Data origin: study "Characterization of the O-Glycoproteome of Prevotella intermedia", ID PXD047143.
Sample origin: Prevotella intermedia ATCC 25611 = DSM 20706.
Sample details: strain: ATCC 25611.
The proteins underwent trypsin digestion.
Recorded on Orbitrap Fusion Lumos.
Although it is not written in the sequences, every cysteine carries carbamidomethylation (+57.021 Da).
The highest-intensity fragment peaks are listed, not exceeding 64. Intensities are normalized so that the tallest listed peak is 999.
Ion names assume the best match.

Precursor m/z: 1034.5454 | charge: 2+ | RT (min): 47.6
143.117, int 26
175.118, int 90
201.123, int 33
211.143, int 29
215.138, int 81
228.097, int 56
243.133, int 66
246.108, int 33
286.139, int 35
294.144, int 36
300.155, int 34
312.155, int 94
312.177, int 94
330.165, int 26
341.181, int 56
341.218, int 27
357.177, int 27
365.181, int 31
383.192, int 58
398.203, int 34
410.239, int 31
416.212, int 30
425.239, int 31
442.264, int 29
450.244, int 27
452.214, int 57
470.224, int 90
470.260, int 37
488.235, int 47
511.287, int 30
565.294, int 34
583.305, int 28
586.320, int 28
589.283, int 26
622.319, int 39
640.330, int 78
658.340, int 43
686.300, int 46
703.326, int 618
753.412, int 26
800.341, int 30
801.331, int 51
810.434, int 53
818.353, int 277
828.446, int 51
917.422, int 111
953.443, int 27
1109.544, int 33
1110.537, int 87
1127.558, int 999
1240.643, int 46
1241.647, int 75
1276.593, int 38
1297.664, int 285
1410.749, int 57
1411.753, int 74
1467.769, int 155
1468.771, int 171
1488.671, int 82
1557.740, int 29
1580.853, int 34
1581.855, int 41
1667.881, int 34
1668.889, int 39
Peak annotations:
y1+	175.12
int. IS	201.12
int. IP	211.14
a2+	215.14
int. SAS-H2O	228.10
b2+	243.13
int. SAS	246.11
b3-H2O+	312.16
y2+	312.18
b3+	330.17
int. LGLG	341.22
b4-H2O+	383.19
int. PIVN(+0.98)	425.24
b5-H2O+	470.22
b5+	488.24
b6-H2O+	583.31
y4+	589.28
b7-H2O+	640.33
b7+	658.34
y5-NH3+	686.30
y5+	703.33
b8-H2O+	753.41
y6-NH3+	801.33
b9-H2O+	810.43
y6+	818.35
b9+	828.45
y7+	917.42
y9-NH3+	1110.54
y9+	1127.56
y10+	1240.64
y11+	1297.66
y12+	1410.75
y12+ iso1	1411.75
y13+	1467.77
y13+ iso1	1468.77
y14+	1580.85
y14+ iso1	1581.86
y15+	1667.88
y15+ iso1	1668.89
Proposed sequence: EISASLGLGIPIVN(+0.98)NYNHR
Conf.: very high, 98%
Other possibilities: none
Elemental formula: C91H146N26O29
Calculated mass: 2067.0749 Da
Mass error: +0.6 ppm
Bonds covered: 15 of 18
Observed mass: 2067.076 Da